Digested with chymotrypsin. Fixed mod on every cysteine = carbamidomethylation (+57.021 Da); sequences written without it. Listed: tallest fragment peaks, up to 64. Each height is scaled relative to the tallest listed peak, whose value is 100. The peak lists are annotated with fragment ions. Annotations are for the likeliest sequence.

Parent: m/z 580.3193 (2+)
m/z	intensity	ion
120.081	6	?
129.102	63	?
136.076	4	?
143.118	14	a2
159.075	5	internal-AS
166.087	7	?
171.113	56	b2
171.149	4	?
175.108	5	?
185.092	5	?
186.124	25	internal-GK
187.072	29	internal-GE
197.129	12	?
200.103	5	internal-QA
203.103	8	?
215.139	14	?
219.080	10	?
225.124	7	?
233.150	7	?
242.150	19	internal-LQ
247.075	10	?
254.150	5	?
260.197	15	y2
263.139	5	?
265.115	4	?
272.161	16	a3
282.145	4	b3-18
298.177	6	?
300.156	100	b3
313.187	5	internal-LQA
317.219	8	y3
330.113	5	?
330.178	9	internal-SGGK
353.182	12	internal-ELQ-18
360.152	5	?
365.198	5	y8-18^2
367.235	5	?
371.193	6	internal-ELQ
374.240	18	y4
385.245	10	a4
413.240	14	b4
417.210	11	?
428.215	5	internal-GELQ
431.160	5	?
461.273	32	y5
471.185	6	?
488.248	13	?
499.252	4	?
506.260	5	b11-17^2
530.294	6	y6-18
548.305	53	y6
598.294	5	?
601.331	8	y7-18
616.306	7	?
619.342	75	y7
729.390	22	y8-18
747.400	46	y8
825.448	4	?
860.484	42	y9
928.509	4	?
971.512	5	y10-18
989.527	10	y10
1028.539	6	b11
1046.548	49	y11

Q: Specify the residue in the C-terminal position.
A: It is leucine or isoleucine (L/I).

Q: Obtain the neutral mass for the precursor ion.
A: It is 1158.624 Da, since (m/z − 1.00728) × 2 gives that value.

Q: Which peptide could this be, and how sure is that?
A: LGELQASSGGKL, almost certain

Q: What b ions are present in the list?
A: b2, b3, b4 and b11.

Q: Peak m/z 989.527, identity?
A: Peak at m/z 989.527, assigned y10: the last 10 residues (ELQASSGGKL), charge 1+.

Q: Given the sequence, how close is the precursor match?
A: The theoretical value, m/z 580.3195, yields a relative error of -0.3 ppm.

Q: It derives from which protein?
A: Probable 4-aminobutyrate aminotransferase, mitochondrial (gta-1, Q21217), residues 403 to 414.